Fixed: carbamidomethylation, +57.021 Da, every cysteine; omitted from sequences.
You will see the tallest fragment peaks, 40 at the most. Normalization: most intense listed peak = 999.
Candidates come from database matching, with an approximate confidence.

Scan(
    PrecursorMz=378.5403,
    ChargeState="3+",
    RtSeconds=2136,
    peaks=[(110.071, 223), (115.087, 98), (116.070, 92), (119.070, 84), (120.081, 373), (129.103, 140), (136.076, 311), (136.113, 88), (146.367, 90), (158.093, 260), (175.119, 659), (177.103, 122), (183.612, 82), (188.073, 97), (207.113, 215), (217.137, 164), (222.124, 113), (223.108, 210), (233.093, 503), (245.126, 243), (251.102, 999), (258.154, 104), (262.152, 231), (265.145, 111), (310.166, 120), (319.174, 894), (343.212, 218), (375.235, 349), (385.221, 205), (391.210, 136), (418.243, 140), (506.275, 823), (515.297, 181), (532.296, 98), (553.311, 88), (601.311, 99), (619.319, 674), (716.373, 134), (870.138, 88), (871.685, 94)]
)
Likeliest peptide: SFRLDPVSGR, high, 98%
Molecular formula: C49H80N16O15; Theoretical neutral mass: 1132.5989 Da; Error: +0.1 ppm; Intensity explained: 42%; Backbone bonds with an ion: 5 of 9; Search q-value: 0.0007; Protein match: Protocadherin Fat 4 (FAT4, Q6V0I7); Organism: Homo sapiens; Order not shown by the fragments: S1-R3, L4-D5, S8-G9
Peak labels: Imm-F (120.081); y1-NH3 (158.093); y1 (175.119); a2 (207.113); y5++ (258.154); b5++ (310.166); y3 (319.174); int(RLD) (385.221); b3 (391.210); y4 (418.243); y5 (515.297); b5-H2O (601.311); b5 (619.319); b6 (716.373)

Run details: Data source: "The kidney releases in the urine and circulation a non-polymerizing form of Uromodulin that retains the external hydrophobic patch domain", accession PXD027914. The specimen is from Homo sapiens. Sample details: material: urine; method: Orbitrap Exploris 480, FAIMS 3 compensation voltages, 180 min gradient. Protease: trypsin. The technique used to fragment the peptides was HCD.